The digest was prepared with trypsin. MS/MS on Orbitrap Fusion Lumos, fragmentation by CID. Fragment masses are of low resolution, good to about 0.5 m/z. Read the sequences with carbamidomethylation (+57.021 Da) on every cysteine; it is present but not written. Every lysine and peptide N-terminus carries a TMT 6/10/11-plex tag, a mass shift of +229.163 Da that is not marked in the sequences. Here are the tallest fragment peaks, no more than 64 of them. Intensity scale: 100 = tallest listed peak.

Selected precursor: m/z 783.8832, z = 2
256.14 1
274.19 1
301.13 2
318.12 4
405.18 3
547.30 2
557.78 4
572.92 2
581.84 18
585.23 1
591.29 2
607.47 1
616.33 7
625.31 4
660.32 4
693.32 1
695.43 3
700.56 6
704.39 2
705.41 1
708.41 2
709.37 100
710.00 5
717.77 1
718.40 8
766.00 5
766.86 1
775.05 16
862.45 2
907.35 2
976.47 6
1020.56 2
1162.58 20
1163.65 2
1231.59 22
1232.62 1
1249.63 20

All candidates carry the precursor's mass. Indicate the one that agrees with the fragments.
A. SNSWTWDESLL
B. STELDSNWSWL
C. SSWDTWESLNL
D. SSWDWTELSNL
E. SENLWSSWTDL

B - STELDSNWSWL.

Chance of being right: 99%
Explained peaks:
mz,ion
318.12,y2
405.18,y3
547.30,b3
591.29,y4
660.32,b4
775.05,prec-H2O^2+
862.45,b6
907.35,y7
976.47,b7
1020.56,y8
1162.58,b8
1163.65,b8 M+1
1231.59,b9-H2O
1249.63,b9